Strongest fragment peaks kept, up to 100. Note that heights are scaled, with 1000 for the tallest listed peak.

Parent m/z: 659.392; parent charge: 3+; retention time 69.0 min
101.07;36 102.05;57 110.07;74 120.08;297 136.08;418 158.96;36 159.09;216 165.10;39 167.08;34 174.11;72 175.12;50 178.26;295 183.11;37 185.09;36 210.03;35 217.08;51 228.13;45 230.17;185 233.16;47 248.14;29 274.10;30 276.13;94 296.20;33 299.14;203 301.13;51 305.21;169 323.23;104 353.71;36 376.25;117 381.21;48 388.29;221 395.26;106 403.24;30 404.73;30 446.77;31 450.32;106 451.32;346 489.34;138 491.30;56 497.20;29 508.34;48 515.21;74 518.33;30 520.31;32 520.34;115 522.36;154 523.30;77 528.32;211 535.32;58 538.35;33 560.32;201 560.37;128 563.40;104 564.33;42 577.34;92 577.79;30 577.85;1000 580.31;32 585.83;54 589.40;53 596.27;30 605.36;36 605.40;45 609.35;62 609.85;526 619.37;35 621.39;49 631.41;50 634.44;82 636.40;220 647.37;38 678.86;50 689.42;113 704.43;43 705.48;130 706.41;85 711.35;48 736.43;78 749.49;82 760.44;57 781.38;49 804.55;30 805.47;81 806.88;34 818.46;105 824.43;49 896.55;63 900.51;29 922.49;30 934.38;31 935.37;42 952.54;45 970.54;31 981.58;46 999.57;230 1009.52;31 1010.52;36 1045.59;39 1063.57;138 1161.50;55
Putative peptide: TDGK[TMTpro]VFQFLNAK[TMTpro] 90%
Chemical formula: C79[13C]14H148N18[15N]4O24; Monoisotopic mass: 1975.1388 Da; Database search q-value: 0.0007; Species: Mus musculus; Observed mass: 1975.154 Da
Annotated peaks: 451.32 = y1, 120.08 = imm. F, 636.40 = y3, 305.21 = whole tag, 522.36 = y2, 1063.57 = b7-NH3, 706.41 = b4, 749.49 = y4, 805.47 = b5, 896.55 = y5, 217.08 = b2, 952.54 = b6, 353.71 = b4(2+), 101.07 = imm. Q, 619.37 = y3-NH3, 274.10 = b3, 403.24 = b5(2+)

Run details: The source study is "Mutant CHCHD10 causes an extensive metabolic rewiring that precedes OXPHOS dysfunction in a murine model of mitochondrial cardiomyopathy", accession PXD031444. organism=Mus musculus. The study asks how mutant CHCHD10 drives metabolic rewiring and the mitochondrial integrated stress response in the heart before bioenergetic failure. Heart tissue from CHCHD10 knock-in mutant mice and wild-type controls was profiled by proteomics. Experimental condition: material: heart. The proteins were cleaved with trypsin. Run on Orbitrap Fusion Lumos, fragmented with HCD.